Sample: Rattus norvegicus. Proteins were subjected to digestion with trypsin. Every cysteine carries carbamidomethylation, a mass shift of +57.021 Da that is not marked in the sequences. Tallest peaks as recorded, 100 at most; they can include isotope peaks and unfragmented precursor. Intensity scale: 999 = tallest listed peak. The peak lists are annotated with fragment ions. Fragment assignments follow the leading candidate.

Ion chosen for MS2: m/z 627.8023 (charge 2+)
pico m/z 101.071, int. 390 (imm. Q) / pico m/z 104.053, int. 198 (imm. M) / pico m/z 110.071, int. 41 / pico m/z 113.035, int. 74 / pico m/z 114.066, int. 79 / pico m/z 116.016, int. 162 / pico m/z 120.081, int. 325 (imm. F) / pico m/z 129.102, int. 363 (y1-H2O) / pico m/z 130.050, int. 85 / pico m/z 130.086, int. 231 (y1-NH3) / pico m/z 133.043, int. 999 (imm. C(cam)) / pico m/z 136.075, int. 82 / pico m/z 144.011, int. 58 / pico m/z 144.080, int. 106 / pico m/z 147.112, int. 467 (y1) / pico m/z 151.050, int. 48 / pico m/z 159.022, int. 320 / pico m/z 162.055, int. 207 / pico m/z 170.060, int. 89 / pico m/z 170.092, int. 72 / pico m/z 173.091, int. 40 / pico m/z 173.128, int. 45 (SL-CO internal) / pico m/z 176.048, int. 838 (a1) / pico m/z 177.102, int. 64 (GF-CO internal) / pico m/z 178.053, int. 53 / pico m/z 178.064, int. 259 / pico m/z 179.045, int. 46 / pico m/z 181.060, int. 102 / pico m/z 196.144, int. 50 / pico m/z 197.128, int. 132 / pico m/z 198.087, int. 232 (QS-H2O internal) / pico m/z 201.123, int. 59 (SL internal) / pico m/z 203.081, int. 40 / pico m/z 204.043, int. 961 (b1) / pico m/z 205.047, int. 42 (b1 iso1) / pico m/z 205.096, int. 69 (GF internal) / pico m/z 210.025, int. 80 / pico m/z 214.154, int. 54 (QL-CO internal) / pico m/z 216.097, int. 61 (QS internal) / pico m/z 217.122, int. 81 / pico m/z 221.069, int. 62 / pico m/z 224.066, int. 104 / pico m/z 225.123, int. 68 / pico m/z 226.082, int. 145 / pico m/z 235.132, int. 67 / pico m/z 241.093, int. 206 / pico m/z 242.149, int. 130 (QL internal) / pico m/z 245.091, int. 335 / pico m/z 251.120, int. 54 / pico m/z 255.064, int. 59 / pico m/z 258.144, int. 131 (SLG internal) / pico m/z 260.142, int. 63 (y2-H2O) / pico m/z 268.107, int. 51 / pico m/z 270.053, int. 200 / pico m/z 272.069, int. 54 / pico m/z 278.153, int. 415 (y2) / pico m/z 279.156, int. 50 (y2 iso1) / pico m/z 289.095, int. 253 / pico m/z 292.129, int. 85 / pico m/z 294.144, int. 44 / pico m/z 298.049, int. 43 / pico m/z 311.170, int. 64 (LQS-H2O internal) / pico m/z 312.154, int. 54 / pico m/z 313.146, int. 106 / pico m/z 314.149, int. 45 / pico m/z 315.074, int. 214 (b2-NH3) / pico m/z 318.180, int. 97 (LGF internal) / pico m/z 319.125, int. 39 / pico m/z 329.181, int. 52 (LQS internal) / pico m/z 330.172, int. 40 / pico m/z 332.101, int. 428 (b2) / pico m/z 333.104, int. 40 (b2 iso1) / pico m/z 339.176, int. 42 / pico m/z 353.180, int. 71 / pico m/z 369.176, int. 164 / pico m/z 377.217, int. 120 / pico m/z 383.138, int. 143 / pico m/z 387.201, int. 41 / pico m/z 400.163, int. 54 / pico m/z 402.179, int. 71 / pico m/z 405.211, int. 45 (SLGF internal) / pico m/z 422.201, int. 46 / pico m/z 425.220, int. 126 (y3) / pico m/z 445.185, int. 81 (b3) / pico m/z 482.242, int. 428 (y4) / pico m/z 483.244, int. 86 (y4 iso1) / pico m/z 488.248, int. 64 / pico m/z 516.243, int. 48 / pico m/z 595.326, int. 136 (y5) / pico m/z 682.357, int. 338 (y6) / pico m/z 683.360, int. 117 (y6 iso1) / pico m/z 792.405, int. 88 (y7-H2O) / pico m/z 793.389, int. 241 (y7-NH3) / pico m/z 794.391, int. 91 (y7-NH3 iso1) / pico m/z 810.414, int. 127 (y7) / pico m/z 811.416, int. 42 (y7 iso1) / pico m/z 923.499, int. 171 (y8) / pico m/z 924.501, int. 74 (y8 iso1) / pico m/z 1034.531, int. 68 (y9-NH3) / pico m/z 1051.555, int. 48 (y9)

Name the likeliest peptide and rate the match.
#1 [Carbamyl]-CQLQSLGFMK: 0.90